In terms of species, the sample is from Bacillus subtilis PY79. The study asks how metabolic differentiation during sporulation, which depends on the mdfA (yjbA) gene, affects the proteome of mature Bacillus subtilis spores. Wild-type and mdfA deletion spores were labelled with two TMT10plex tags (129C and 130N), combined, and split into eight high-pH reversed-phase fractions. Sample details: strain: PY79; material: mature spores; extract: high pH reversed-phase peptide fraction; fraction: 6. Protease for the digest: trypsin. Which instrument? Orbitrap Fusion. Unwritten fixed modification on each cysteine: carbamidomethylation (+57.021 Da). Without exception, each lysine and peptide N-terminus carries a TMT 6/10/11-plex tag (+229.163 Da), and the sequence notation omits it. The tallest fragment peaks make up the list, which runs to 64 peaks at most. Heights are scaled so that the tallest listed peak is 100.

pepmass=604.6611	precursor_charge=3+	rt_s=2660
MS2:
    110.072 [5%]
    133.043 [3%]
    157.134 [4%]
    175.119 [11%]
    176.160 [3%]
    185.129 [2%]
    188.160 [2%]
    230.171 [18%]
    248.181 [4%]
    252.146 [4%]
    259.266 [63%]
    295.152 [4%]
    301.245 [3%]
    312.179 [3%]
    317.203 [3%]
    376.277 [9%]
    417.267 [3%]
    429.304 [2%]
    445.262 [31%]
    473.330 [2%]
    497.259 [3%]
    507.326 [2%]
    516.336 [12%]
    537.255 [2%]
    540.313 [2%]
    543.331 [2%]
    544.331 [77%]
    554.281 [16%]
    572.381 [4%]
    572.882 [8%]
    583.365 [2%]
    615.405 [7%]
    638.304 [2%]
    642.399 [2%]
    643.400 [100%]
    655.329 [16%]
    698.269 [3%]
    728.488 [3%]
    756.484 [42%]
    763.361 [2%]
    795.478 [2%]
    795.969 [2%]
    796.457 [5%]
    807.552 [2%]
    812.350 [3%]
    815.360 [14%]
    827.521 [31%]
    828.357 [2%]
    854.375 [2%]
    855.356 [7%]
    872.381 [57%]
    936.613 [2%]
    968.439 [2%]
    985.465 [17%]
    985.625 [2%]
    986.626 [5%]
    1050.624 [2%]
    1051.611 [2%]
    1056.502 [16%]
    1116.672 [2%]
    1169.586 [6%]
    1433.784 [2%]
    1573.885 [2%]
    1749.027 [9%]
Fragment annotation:
175.119  y1
312.179  y2
497.259  y4
554.281  y5
655.329  y6
815.360  y7
872.381  y8
985.465  y9
1056.502  y10
1169.586  y11
317.203  b1
445.262  b2
544.331  b3
643.400  b4
756.484  b5
827.521  b6
295.152  y2-NH3
537.255  y5-NH3
638.304  y6-NH3
854.375  y8-H2O
855.356  y8-NH3
968.439  y9-NH3
417.267  a2
516.336  a3
615.405  a4
728.488  a5
157.134  int IA-CO
185.129  int IA
110.072  imm. H
133.043  imm. C(cam)
230.171  cleaved tag
Possible identities:
1. SQVVIAIGCTGGQHR - very high, 99%
Elemental formula: C73[13C]4H131N24[15N]O23S | Calculated monoisotopic mass: 1810.9675 Da | Intensity explained: 76% | Cleavages seen: 13 of 14 | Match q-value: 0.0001 | Residues whose order the peaks leave open: G12-Q13